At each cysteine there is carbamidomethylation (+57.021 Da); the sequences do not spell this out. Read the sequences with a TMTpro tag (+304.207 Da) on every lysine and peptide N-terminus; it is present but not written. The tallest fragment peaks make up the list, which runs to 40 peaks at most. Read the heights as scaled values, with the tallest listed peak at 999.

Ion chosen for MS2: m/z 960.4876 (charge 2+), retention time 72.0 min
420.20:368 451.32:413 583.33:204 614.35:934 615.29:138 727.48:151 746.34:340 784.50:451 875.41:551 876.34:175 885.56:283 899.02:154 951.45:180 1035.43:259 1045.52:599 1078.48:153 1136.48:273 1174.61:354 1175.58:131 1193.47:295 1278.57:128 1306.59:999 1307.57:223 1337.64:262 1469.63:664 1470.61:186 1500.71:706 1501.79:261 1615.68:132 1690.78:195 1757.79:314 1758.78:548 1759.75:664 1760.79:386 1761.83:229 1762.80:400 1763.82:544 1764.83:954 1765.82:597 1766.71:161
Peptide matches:
* DYYECTGIYK: very high
PTMs: only the fixed ones; Precursor mass error: -1.3 ppm; Matched intensity: 64%; Bonds covered: 9 of 9; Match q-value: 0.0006; Protein's organism: Macaca mulatta; Residues the ladder does not order: none
Peak labels:
420.20,b1
451.32,y1
583.33,b2
614.35,y2
615.29,y2 iso1
727.48,y3
746.34,b3
784.50,y4
875.41,b4
876.34,b4 iso1
885.56,y5
951.45,p-18^2+
1035.43,b5
1045.52,y6
1136.48,b6
1174.61,y7
1175.58,y7 iso1
1193.47,b7
1278.57,a8
1306.59,b8
1307.57,b8 iso1
1337.64,y8
1469.63,b9
1470.61,b9 iso1
1500.71,y9
1501.79,y9 iso1

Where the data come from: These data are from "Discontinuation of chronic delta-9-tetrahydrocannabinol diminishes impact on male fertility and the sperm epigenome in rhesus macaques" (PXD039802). Source species: Macaca mulatta. Conditions of this sample: run type: fraction series; material: seminal fluid; mixed conditions: pre-THC, moderate THC, heavy THC and post-discontinuation samples plus pooled reference. Proteins were proteolysed with trypsin. Data acquired on Orbitrap Fusion. The fragment scans are low resolution (about ±0.5 m/z).